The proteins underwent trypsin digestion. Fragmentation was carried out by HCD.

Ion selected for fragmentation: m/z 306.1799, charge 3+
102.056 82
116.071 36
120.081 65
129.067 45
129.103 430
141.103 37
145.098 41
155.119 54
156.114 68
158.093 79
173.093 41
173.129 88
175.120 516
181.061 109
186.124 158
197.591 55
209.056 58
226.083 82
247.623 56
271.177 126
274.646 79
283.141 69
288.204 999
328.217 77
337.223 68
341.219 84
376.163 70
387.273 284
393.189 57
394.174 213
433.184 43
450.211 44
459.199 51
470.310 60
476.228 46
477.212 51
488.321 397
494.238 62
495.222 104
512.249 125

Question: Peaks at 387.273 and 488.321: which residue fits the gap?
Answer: The gap amounts to 101.048; the matching residue is threonine (T) at residue mass 101.048.

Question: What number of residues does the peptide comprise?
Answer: Number of residues: 8.

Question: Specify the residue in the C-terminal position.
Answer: It is arginine (R).

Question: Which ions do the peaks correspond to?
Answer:
175.120	y1
288.204	y2
387.273	y3
488.321	y4
337.223	y6 2+
158.093	y1-NH3
271.177	y2-NH3
470.310	y4-H2O
328.217	y6-H2O 2+
226.083	b2-H2O
512.249	b5-H2O
102.056	a1
186.124	internal GK

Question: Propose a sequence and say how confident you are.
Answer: ENGKTVIR, probability 0.99

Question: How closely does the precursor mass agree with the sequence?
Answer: The m/z calculates to 306.1785, so the error is +4.5 ppm.

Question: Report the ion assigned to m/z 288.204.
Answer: You are looking at y2 at m/z 288.204, which corresponds to the last 2 residues (IR), charge 1+.